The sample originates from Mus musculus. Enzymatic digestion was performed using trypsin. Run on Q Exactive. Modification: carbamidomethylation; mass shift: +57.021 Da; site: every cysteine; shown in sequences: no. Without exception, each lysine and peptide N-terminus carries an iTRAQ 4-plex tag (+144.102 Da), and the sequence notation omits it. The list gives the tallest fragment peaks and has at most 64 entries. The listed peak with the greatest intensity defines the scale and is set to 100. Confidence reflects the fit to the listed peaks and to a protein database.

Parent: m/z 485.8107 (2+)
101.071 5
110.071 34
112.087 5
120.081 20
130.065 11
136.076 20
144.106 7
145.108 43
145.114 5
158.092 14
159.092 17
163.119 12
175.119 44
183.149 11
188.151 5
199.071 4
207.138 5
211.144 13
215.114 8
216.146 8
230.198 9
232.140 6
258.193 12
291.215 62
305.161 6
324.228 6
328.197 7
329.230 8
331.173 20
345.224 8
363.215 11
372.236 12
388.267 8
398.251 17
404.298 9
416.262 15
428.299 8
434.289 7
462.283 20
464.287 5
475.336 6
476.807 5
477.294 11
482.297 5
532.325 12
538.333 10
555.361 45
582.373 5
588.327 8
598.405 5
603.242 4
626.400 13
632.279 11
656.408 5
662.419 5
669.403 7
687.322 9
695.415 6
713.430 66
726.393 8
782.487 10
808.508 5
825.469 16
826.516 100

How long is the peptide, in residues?
It has 8 residues.

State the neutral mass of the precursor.
Taking the proton mass 1.00728 off the m/z and then multiplying by 2 gives 969.607 Da.

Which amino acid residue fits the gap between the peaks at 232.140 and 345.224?
The gap equals 113.084 and corresponds to leucine or isoleucine (L/I), which has a residue mass of 113.084.

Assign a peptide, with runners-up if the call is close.
LGTPLLGR
Match probability: 99%

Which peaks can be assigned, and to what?
112.087 is R-NH3 immonium | 145.108 is tag ion | 158.092 is y(1)-NH3 | 175.119 is y(1) | 215.114 is y(2)-NH3 | 230.198 is a(1) | 232.140 is y(2) | 258.193 is b(1) | 324.228 is PLL internal | 328.197 is y(3)-NH3 | 345.224 is y(3) | 388.267 is a(3) | 398.251 is b(3)-H2O | 416.262 is b(3) | 476.807 is precursor-H2O^2 | 477.294 is precursor-NH3^2 | 538.333 is y(5)-NH3 | 555.361 is y(5) | 598.405 is a(5) | 626.400 is b(5) | 656.408 is y(6) | 695.415 is y(7)-H2O | 713.430 is y(7)

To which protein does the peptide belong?
Chaperonin containing TCP1 subunit 8-like 1 (Cct8l1, Q80YT3), residues 338 to 345.

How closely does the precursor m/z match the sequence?
By calculation the m/z is 485.8119, which means an error of -2.5 ppm.